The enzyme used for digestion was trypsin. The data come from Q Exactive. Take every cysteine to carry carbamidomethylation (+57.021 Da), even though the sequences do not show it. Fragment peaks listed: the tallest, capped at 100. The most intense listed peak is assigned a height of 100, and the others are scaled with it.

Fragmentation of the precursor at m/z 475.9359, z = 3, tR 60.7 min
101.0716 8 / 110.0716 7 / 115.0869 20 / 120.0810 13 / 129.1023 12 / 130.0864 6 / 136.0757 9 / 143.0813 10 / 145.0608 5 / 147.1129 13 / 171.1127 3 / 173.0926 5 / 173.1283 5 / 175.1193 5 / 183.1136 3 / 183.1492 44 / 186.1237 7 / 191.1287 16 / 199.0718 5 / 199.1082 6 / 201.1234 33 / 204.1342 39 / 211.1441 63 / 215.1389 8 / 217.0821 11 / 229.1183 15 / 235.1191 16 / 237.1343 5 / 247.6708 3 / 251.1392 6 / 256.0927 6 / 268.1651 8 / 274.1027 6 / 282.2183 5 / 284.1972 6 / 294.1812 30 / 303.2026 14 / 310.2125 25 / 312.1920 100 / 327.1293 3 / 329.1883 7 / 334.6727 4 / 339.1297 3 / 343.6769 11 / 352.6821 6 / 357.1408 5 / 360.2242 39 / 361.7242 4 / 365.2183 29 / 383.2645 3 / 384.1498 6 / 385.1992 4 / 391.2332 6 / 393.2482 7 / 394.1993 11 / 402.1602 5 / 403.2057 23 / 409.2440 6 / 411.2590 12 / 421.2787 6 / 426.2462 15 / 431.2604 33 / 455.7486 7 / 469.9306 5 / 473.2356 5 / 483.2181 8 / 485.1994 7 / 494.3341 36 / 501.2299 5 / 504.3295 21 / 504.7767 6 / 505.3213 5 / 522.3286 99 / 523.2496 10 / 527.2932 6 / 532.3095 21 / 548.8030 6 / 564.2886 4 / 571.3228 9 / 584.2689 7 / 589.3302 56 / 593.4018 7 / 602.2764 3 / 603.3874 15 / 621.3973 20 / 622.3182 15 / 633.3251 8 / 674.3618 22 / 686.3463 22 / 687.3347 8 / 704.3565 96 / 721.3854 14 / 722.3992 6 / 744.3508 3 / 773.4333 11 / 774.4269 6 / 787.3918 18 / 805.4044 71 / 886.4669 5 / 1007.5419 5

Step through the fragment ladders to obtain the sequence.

The precursor has m/z 475.9359 and charge 3+, which gives a neutral mass of 1424.786 Da.

y series (read from the C-terminus; start 19.018, water plus a proton):
y1 147.1129: +128.0951 = K
y2 204.1342: +57.0213 = G
y3 303.2026: +99.0684 = V
y4 360.2242: +57.0216 = G
y5 431.2604: +71.0362 = A
y6 532.3095: +101.0491 = T
y7 589.3302: +57.0207 = G
y8 704.3565: +115.0263 = D
y9 805.4044: +101.0479 = T
Difference between MH+ and the last y ion: 620.39 = a gap of unknown composition

From a start of one proton (1.007), the b ions read from the N-terminal end:
b2 211.1441: +210.1368 = possibly L/I + P (order not shown)
b3 312.1920: +101.0479 = T
b4 409.2440: +97.0520 = P
b5 522.3286: +113.0846 = L/I
b6 621.3973: +99.0687 = V

Putting the steps together: <gap 210.1368>TPLVTDGTAGVGK. This is not a full sequence. Leu and Ile weigh the same, so both are written L.

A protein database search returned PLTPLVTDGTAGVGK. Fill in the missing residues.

- PL: calculated 210.137, observed 210.1368
The whole peptide comes to 1424.787 Da, against 1424.786 measured.

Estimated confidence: firm
What each peak is:
ion	m/z
y1	147.1129
y2	204.1342
y3	303.2026
y4	360.2242
y5	431.2604
y6	532.3095
y7	589.3302
y8	704.3565
y8^2+	352.6821
y9	805.4044
y9^2+	403.2057
b2	211.1441
b3	312.1920
b4	409.2440
b5	522.3286
b6	621.3973
y1-H2O	129.1023
y1-NH3	130.0864
y2-H2O	186.1237
y7-H2O	571.3228
y8-H2O	686.3463
y8-NH3	687.3347
y8-H2O^2+	343.6769
y9-H2O	787.3918
y9-H2O^2+	394.1993
y10-H2O	886.4669
y12-H2O^2+	548.8030
b3-H2O	294.1812
b4-H2O	391.2332
b6-H2O	603.3874
a2	183.1492
a3	284.1972
a5	494.3341
a6	593.4018
precursor-H2O^3+	469.9306
internal-TP-CO	171.1127
internal-TA	173.0926
internal-VT-CO	173.1283
internal-VT-H2O	183.1136
internal-TD-H2O	199.0718
internal-TP	199.1082
internal-VT	201.1234
internal-LT	215.1389
internal-TD	217.0821
internal-TDG-H2O	256.0927
internal-TDG	274.1027
internal-PLV	310.2125
internal-TPLV	411.2590